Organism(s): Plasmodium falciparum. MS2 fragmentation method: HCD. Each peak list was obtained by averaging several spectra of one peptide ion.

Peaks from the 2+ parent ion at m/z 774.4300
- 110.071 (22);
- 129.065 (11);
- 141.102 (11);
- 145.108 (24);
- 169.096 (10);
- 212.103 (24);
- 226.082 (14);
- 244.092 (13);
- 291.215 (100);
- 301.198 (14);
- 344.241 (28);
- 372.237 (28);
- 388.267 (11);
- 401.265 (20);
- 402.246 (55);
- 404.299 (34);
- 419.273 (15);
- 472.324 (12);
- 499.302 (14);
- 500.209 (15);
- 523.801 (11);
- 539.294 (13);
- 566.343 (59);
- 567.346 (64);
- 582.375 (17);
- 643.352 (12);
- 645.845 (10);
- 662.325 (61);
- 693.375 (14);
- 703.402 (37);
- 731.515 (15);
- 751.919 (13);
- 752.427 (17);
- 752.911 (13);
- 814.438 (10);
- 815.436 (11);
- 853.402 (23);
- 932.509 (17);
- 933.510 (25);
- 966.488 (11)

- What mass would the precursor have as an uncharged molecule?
  1546.845 Da. Working: subtract the proton mass 1.00728 from the m/z, then multiply by 2.

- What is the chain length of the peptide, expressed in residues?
  It has 11 residues.

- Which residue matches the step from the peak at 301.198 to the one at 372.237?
  Spacing 71.039 -> alanine (A), residue mass 71.037.

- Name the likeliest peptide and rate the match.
  (itraq4)-VGAPLIC(cam)C(cam)EIK(itraq4)
How sure: 99%

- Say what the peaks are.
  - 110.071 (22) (unknown);
- 129.065 (11) (unknown);
- 141.102 (11) (unknown);
- 145.108 (24) (tag ion);
- 169.096 (10) (unknown);
- 212.103 (24) (unknown);
- 226.082 (14) (unknown);
- 244.092 (13) (unknown);
- 291.215 (100) (y1);
- 301.198 (14) (b2);
- 344.241 (28) (a3);
- 372.237 (28) (b3);
- 388.267 (11) (unknown);
- 401.265 (20) (unknown);
- 402.246 (55) (unknown);
- 404.299 (34) (y2);
- 419.273 (15) (unknown);
- 472.324 (12) (unknown);
- 499.302 (14) (unknown);
- 500.209 (15) (unknown);
- 523.801 (11) (unknown);
- 539.294 (13) (unknown);
- 566.343 (59) (unknown);
- 567.346 (64) (unknown);
- 582.375 (17) (b5);
- 643.352 (12) (unknown);
- 645.845 (10) (unknown);
- 662.325 (61) (unknown);
- 693.375 (14) (y4);
- 703.402 (37) (unknown);
- 731.515 (15) (unknown);
- 751.919 (13) (unknown);
- 752.427 (17) (unknown);
- 752.911 (13) (unknown);
- 814.438 (10) (unknown);
- 815.436 (11) (unknown);
- 853.402 (23) (y5);
- 932.509 (17) (unknown);
- 933.510 (25) (unknown);
- 966.488 (11) (y6)

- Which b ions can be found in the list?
  b2, b3 and b5.

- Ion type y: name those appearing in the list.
  y1, y2, y4, y5 and y6.